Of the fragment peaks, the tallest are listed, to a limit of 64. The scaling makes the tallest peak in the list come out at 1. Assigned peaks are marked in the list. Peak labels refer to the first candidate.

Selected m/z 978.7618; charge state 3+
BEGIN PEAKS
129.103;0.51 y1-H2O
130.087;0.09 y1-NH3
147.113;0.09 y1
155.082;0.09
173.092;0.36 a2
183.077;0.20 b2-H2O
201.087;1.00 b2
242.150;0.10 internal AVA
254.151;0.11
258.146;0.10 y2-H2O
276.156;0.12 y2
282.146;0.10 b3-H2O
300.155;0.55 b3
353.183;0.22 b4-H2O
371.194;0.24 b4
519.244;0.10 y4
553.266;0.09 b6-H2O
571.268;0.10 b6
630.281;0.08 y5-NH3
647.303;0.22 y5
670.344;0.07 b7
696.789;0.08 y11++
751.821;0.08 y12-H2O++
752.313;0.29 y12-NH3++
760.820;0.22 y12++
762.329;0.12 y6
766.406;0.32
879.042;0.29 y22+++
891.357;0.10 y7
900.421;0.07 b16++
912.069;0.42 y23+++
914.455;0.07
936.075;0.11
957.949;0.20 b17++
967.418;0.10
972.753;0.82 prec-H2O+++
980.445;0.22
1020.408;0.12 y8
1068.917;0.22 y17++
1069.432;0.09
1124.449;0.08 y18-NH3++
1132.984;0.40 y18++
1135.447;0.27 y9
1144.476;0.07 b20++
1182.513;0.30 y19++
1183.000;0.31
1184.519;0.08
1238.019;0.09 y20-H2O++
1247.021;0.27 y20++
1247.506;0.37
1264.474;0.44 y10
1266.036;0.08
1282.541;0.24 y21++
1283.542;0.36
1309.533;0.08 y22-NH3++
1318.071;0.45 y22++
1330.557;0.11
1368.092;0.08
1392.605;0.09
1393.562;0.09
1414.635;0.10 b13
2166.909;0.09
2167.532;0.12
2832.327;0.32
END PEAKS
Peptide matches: {"EAVAAEVKNEEEDQKEDEEDQNEEK": "high, 99%"}
Modifications: none; Molecular formula: C117H184N32O56; Monoisotopic mass: 2933.2534 Da; Explained intensity: 76%; Backbone bonds with an ion: 18 of 24; Protein: High mobility group nucleosome-binding domain-containing protein 5 (HMGN5, P82970); Position in protein: 117-141; Species: Homo sapiens; Residues whose order the peaks leave open: E1-A2, N9-D13, N22-E23

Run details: Sample from Homo sapiens. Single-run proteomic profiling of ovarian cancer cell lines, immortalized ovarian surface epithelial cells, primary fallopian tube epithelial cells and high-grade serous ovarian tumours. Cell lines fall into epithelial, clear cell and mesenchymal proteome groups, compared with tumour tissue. Experimental condition: material: cell line; strain: IGROV1CP. enzyme=trypsin. Precursor fragmentation: HCD.